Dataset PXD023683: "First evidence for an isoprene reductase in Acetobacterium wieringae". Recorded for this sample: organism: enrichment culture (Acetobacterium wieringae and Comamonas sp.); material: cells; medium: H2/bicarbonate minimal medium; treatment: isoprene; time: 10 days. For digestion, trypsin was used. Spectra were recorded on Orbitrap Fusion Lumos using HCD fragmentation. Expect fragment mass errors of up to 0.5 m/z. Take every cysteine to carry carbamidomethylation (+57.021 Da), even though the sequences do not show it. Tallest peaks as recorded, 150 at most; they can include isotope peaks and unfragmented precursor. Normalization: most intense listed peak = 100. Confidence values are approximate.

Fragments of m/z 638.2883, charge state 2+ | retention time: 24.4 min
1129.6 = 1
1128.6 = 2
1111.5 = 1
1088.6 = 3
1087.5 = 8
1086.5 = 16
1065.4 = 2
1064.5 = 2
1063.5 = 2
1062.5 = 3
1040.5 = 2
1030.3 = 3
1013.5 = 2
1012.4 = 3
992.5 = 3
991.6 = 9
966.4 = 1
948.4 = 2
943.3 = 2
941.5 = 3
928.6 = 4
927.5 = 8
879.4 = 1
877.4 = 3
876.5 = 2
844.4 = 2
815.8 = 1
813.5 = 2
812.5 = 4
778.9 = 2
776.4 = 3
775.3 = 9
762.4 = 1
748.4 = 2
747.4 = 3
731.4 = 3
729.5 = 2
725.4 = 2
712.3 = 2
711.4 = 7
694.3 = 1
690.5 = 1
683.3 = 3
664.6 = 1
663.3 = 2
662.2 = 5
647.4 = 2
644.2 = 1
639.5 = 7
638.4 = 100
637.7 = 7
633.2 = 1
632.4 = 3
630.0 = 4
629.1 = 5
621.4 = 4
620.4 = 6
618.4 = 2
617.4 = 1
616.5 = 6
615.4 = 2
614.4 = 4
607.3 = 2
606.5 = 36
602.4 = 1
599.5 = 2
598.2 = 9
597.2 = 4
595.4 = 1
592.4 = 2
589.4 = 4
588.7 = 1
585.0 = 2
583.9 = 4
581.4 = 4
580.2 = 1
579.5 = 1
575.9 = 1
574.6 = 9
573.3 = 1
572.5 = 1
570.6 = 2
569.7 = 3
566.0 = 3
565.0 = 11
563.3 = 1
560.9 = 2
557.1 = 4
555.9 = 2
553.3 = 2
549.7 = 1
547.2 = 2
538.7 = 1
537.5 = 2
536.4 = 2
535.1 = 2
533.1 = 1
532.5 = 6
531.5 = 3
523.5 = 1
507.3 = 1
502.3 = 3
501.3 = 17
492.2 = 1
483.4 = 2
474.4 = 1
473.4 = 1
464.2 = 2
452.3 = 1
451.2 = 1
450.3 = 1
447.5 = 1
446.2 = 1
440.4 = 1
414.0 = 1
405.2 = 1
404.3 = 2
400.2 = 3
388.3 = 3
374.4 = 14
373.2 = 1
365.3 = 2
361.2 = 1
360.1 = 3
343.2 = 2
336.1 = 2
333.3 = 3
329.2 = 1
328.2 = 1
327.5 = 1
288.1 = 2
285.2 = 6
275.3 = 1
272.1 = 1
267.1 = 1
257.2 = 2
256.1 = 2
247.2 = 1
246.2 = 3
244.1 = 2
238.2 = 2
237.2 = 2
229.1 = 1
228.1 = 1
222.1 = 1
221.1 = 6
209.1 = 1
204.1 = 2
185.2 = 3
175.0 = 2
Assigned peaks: 246.2 (y2), 267.1 (b2-H2O), 285.2 (b2), 333.3 (y3), 400.2 (b3), 404.3 (y4), 483.4 (y5-H2O), 501.3 (y5), 502.3 (y5 isotope), 547.2 (b4), 565.0 (y10++), 614.4 (y6), 615.4 (y6 isotope), 644.2 (b5-H2O), 662.2 (b5), 663.3 (b5 isotope), 729.5 (y7), 775.3 (b6), 776.4 (b6 isotope), 876.5 (y8), 943.3 (b8), 991.6 (y9), 992.5 (y9 isotope), 1012.4 (b9-H2O), 1013.5 (b9-H2O isotope), 1128.6 (y10), 1129.6 (y10 isotope)
Potential peptides:
1) M[Oxidation]HDM[Oxidation]DIPASVK, probability 0.99
PTMs: oxidation on M1 and oxidation on M4; Theoretical neutral mass: 1274.5635 Da; Mass error: -1.1 ppm; Share of listed intensity explained: 19%; Cleavages seen: 9 of 10; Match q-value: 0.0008; Order not shown by the fragments: V10-K11